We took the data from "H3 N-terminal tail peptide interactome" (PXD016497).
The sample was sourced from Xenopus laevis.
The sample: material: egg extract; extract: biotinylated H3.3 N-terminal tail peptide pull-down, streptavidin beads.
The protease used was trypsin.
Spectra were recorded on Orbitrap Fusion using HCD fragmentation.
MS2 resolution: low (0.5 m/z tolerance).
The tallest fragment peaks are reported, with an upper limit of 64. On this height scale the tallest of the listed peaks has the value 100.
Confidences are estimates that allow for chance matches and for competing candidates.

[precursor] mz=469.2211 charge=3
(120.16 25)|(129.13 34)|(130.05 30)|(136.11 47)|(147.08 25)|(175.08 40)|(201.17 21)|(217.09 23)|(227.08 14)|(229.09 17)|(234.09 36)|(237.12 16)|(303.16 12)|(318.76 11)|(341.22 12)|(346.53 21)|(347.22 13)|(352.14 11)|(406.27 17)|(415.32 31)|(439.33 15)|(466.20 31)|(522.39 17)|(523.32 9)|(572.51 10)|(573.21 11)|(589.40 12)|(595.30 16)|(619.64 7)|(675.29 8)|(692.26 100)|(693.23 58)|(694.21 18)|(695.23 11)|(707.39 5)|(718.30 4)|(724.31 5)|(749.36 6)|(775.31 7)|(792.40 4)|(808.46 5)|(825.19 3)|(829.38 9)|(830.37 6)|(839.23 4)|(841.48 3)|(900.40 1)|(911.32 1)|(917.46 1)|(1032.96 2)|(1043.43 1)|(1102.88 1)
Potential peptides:
1. NFTDVHPEYGAR (very strong)
PTMs: none; Molecular formula: C62H88N18O20; Calculated mass: 1404.6422 Da; Share of listed intensity explained: 59%; Precursor neutral mass: 1404.641 Da
Fragment assignments: imm. F 120.16, imm. Y 136.11, y1 175.08, y2-NH3 229.09, a2 234.09, y3 303.16, y6++ 346.53, b7++ or y7-H2O++ 406.27, y7++ 415.32, y4 466.20, y9++ 522.39, y10++ 573.21, y5 595.30, y6-NH3 675.29, y6 692.26, y6 isotope 693.23, y7 829.38, y7 isotope 830.37, y9 1043.43